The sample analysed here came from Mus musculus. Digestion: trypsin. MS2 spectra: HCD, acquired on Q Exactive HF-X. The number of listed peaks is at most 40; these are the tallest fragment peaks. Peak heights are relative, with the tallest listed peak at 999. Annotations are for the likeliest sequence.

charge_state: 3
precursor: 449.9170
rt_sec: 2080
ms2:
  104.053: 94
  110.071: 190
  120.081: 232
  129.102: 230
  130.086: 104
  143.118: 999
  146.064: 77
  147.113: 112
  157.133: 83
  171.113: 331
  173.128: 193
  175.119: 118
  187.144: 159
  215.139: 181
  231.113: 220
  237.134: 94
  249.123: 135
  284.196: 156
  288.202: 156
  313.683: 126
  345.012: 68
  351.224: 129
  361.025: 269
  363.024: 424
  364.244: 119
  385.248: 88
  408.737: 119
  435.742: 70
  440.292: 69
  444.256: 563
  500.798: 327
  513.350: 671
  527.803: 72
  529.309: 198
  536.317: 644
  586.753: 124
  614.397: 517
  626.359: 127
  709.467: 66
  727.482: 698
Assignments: y1 +R 175.119, y2 +L 288.202, y5^2+ +RKE 351.224, y6^2+ +D 408.737, y7^2+ +A 444.256, y8^2+ +L 500.798, y9^2+ +A 536.317, y7-17^2+ 435.742, y9-17^2+ 527.803, a2 249.123, F immonium 120.081
Suggested sequence: EFALADRKELR (prob. 0.99)
Modifications: none | Molecular formula: C59H98N18O18 | Theoretical neutral mass: 1346.7306 Da | Error: -1.1 ppm | Intensity explained: 27% | Precursor neutral mass: 1346.729 Da | Residues the ladder does not order: E1-F2, R7-E9
Probably mixed in: GILTPRIK (2+), giving y1 147.113, b2 171.113, b3 284.196, y4 513.350, y5 614.397, y6 727.482